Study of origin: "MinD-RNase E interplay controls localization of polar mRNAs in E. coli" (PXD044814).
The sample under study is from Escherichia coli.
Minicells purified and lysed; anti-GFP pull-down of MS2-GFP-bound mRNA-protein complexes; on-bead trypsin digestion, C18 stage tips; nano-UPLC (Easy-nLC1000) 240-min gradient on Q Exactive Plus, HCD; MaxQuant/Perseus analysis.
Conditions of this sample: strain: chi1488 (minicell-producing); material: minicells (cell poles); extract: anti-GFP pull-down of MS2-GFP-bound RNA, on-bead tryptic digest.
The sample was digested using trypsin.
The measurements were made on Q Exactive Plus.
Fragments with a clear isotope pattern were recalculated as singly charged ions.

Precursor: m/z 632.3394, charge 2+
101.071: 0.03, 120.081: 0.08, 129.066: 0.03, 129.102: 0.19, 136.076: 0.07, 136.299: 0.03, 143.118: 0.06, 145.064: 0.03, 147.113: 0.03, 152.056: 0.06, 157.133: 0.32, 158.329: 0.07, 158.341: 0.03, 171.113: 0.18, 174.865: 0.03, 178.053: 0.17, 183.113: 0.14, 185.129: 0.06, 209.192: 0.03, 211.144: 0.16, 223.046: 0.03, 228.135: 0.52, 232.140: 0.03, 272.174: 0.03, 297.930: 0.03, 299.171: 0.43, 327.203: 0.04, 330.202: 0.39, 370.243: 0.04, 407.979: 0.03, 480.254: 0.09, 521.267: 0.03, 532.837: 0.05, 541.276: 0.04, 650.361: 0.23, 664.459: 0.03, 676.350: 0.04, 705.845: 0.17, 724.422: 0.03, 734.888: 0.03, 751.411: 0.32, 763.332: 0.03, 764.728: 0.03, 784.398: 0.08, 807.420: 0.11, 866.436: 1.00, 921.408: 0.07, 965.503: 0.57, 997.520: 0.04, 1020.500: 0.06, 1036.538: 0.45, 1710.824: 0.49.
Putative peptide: GAVAVDTGIFTGR (almost certain)
Chemical formula: C55H90N16O18; Theoretical neutral mass: 1262.6619 Da; Explained intensity: 55%; Bonds covered: 8 of 12; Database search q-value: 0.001
Marked peaks:
101.071: 0.03 a2, 120.081: 0.08 Imm-F, 129.066: 0.03 b2, 129.102: 0.19 n/a, 136.076: 0.07 n/a, 136.299: 0.03 n/a, 143.118: 0.06 int(AV-CO), 145.064: 0.03 n/a, 147.113: 0.03 n/a, 152.056: 0.06 n/a, 157.133: 0.32 n/a, 158.329: 0.07 n/a, 158.341: 0.03 n/a, 171.113: 0.18 int(AV), 174.865: 0.03 n/a, 178.053: 0.17 n/a, 183.113: 0.14 n/a, 185.129: 0.06 n/a, 209.192: 0.03 n/a, 211.144: 0.16 n/a, 223.046: 0.03 n/a, 228.135: 0.52 b3, 232.140: 0.03 y2, 272.174: 0.03 n/a, 297.930: 0.03 n/a, 299.171: 0.43 b4, 327.203: 0.04 n/a, 330.202: 0.39 n/a, 370.243: 0.04 n/a, 407.979: 0.03 n/a, 480.254: 0.09 y4, 521.267: 0.03 n/a, 532.837: 0.05 n/a, 541.276: 0.04 n/a, 650.361: 0.23 y6, 664.459: 0.03 n/a, 676.350: 0.04 n/a, 705.845: 0.17 n/a, 724.422: 0.03 n/a, 734.888: 0.03 n/a, 751.411: 0.32 y7, 763.332: 0.03 n/a, 764.728: 0.03 n/a, 784.398: 0.08 n/a, 807.420: 0.11 n/a, 866.436: 1.00 y8, 921.408: 0.07 n/a, 965.503: 0.57 y9, 997.520: 0.04 n/a, 1020.500: 0.06 n/a, 1036.538: 0.45 y10, 1710.824: 0.49 n/a.